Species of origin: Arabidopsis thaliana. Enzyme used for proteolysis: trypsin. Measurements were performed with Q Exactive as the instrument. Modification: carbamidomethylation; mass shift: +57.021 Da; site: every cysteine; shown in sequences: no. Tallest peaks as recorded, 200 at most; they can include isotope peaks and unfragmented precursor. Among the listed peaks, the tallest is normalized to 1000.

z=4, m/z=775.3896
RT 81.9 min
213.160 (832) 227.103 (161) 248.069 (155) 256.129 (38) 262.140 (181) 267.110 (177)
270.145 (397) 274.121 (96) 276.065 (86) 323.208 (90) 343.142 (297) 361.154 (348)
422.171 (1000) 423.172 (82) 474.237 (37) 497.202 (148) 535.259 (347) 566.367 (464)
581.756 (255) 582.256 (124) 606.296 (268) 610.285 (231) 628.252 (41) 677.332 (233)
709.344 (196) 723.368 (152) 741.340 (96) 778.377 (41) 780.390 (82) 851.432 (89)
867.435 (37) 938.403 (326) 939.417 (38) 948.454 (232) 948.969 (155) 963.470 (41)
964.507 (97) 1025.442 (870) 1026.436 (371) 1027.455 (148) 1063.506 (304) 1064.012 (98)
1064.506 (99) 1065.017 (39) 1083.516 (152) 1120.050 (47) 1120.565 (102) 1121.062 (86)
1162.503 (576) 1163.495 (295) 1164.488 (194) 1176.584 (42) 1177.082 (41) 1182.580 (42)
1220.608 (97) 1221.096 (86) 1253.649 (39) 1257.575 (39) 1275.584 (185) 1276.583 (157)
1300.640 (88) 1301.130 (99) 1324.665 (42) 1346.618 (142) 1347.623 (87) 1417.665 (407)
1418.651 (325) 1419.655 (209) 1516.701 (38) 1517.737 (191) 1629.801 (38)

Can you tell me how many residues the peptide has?
The peptide is 28 residues long.

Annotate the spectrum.
262.140 -> y2+, 422.171 -> y3+, 535.259 -> y4+, 606.296 -> y5+, 677.332 -> y6+, 778.377 -> y7+, 938.403 -> y8+, 1025.442 -> y9+, 1162.503 -> y10+, 581.756 -> y10++, 1275.584 -> y11+, 1346.618 -> y12+, 1417.665 -> y13+, 709.344 -> y13++, 1516.701 -> y14+, 1629.801 -> y15+, 948.454 -> y17++, 1063.506 -> y19++, 1120.050 -> y20++, 1176.584 -> y21++, 213.160 -> b2+, 1257.575 -> y11-H2O+, 248.069 -> int CS, 267.110 -> int EH, 274.121 -> int IC, 276.065 -> int CD, 343.142 -> int SIC-H2O, 361.154 -> int SIC, 474.237 -> int ICSL, 497.202 -> int TEHE, 423.172 -> y3+ isotope, 582.256 -> y10++ isotope, 1064.012 -> y19++ isotope, 1064.506 -> y19++ 2nd isotope, 1065.017 -> y19++ 3rd isotope, 1177.082 -> y21++ isotope, 1276.583 -> y11+ isotope, 1347.623 -> y12+ isotope

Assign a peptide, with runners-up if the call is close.
IVSSICSLLTEHELVAALHSCTAAICDK
Conf.: 0.99

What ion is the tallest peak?
Peak m/z 422.171 -> y3+: the last 3 residues (CDK), charge 1+.

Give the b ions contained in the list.
b2.